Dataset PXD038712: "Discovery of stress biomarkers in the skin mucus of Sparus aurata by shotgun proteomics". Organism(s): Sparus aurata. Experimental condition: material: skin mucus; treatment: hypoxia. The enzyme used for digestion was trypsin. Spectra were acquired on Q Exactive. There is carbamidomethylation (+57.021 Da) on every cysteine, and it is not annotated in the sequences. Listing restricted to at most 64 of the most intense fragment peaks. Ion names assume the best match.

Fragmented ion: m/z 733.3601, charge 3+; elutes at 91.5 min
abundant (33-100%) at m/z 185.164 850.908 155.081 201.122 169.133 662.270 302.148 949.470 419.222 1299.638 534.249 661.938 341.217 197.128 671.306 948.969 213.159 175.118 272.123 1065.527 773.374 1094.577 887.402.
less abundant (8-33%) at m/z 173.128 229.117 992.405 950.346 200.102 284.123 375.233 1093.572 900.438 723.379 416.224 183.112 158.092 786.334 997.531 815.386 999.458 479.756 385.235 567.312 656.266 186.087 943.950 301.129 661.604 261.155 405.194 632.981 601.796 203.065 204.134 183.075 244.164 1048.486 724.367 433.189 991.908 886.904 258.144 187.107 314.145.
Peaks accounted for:
m/z 175.12: y1 +R
m/z 375.23: y3 +SL
m/z 1065.53: y10
m/z 601.80: y11 2+ +H
m/z 1299.64: y12 +P
m/z 815.39: y15 2+ +GLC
m/z 850.91: y16 2+ +A
m/z 900.44: y17 2+ +V
m/z 948.97: y18 2+ +P
m/z 632.98: y18 3+
m/z 203.07: b2 +DS
m/z 158.09: y1-NH3
m/z 284.12: b3-H2O
m/z 341.22: int(VAGL)
m/z 949.47: y18 2+ 13C
Best candidate: DSVPVAGLCPHGAYGVQDSLR
P(correct): 0.99
Other contenders: nothing close
Formula: C94H148N28O31S; Calculated monoisotopic mass: 2197.0586 Da; Precursor mass error: -0.1 ppm; Matched intensity: 25%; Backbone bonds with an ion: 10 of 20; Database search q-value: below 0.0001; Taxon: Sparus aurata; Order taken from the database: D1-S2, G7-C9, G12-D18, S19-L20